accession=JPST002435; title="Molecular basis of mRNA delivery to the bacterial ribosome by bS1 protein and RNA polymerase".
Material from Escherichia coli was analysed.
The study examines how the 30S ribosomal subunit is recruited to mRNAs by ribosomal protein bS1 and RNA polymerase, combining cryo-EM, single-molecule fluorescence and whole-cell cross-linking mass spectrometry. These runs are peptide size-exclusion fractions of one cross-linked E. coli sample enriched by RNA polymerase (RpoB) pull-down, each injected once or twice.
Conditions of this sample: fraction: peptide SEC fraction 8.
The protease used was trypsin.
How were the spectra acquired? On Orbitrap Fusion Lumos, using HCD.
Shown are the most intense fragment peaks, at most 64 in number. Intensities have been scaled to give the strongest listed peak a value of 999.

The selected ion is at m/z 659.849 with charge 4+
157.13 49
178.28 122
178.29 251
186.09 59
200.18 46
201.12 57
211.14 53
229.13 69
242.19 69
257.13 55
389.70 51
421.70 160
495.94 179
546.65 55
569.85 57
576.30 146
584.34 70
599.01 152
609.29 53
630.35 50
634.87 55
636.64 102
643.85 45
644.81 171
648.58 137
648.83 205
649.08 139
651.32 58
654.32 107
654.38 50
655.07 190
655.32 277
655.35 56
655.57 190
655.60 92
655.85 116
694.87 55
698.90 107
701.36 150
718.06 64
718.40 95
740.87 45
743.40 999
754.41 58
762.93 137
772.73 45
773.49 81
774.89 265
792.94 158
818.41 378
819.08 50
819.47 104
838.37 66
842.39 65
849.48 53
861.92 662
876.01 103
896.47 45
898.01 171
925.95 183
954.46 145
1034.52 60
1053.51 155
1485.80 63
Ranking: {"QM(+15.99)QVGGKD(-18.01)PLVPEENDKTTVIALR": "very weak"}
Ions assigned:
421.70	b8++
495.94	y13+++
576.30	b11++
599.01	y16+++
630.35	y11++
643.85	parent-CH4SO++++
655.35	parent-H2O++++
655.60	parent-NH3++++
655.85	parent-NH3++++ iso1
694.87	y12++
743.40	y13++
773.49	y7
792.94	y14++
842.39	b8
849.48	y15++
898.01	y16++
1034.52	b10-H2O
1485.80	y13